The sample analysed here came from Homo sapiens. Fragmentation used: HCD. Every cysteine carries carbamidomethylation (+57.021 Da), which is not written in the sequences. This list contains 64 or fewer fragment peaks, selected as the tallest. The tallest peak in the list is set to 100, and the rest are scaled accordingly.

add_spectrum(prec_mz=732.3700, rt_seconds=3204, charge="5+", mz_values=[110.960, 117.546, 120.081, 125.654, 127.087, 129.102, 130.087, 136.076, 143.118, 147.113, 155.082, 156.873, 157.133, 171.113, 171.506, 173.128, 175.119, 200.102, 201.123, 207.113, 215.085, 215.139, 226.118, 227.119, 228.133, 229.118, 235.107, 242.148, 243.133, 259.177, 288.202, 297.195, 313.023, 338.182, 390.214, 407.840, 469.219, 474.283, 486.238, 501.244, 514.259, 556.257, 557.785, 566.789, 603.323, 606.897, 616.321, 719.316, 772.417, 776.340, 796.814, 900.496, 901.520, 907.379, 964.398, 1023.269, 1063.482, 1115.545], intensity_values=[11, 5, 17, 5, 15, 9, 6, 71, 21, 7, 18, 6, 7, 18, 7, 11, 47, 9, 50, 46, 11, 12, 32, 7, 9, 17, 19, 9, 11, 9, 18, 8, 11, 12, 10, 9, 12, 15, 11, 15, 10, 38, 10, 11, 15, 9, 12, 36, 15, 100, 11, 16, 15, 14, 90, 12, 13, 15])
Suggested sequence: NTKMSIHLIHMRVAAQGFVVGAMTVGMGYSMYR via the M+1 peak
Probability correct: 0.80
Alternatives: N[+0.9840]TKMSIHLIHMRVAAQGFVVGAMTVGMGYSMYR [0.05]
A deamidated peptide is hard to tell from a heavier isotope of the unmodified one.
Fragment ions (top candidate):
- 120.08: imm F
- 136.08: imm Y
- 143.12: internal VA-CO
- 171.11: internal VA
- 173.13: internal SI-CO
- 175.12: y1
- 200.10: internal AQ
- 201.12: internal SI
- 228.13: internal VGA
- 229.12: b4-H2O(2+)
- 242.15: internal VAA
- 338.18: y2
- 469.22: y3
- 556.26: y4
- 719.32: y5
- 772.42: b13-H2O(2+)
- 776.34: y6
- 907.38: y7
- 964.40: y8
- 1063.48: y9